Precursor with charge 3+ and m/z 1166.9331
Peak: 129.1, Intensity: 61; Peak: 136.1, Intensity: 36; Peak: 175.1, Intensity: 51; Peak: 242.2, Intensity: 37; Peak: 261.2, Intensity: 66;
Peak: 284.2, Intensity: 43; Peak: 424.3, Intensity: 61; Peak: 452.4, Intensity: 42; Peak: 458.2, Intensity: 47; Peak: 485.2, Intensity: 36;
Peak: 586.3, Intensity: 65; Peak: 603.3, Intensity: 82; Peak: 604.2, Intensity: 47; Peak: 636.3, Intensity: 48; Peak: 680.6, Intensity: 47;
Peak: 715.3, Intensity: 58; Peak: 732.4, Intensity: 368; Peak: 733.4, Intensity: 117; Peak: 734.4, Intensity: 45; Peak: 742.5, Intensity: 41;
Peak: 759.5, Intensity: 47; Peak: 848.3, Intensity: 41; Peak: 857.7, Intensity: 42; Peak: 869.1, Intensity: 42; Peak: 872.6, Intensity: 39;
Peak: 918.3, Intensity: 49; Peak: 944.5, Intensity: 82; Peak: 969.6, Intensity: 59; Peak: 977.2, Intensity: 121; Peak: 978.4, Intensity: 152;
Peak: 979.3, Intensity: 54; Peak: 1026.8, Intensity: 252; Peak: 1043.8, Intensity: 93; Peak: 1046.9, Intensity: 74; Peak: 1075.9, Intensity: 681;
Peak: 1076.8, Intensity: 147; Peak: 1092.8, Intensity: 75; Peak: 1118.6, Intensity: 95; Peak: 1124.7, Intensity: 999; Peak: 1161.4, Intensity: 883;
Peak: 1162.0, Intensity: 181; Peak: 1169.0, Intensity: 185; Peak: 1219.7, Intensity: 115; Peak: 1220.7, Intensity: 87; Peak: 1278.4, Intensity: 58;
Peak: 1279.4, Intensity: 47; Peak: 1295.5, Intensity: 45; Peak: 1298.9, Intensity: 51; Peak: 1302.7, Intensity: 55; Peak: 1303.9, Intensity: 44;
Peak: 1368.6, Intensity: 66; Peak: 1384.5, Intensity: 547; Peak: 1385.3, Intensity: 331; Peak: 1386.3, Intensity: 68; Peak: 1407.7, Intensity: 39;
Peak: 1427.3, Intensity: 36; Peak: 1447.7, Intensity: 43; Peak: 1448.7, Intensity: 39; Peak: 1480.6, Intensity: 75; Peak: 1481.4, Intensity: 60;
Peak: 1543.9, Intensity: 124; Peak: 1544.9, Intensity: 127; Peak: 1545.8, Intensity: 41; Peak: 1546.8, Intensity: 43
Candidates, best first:
1. LFYVPQRPYMTLGTLRDQVIYPDGREDQK | fairly high
Modified residues: none
Molecular formula: C158H244N42O46S
Mass error: +0.3 ppm
Share of listed intensity explained: 44%
Cleavages seen: 7 of 28
Source protein: ATP-binding cassette sub-family D member 3 (ABCD3, P28288)
Residues: 505-533
Neutral mass: 3497.777 Da
Residues the ladder does not order: L1-F2, V4-D17, Q18-Y21, P22-D23, G24-D27
What each peak is:
p-H2O+++: 1161.4
b27+++: 1075.9
b23++: 1384.5
y6: 732.4
b17++: 1026.8
y6 isotope: 733.4
b28+++: 1118.6
b5-NH3: 603.3
y8: 944.5
b2: 261.2
b3: 424.3
y1-H2O: 129.1
b21++: 1278.4
y11-NH3: 1302.7
y12: 1447.7
y12 isotope: 1448.7
Imm-Y: 136.1

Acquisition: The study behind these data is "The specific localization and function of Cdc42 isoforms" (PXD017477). The sample material stems from Homo sapiens. Recorded for this sample: strain: HEK; material: cell lysate; extract: GFP-Trap immunoprecipitation, on-bead trypsin/LysC digest; time: 2 days after transfection. Protein cleavage by trypsin. Mass spectrometer: Orbitrap Fusion. Fragmentation method: HCD. Expect fragment mass errors of up to 0.5 m/z.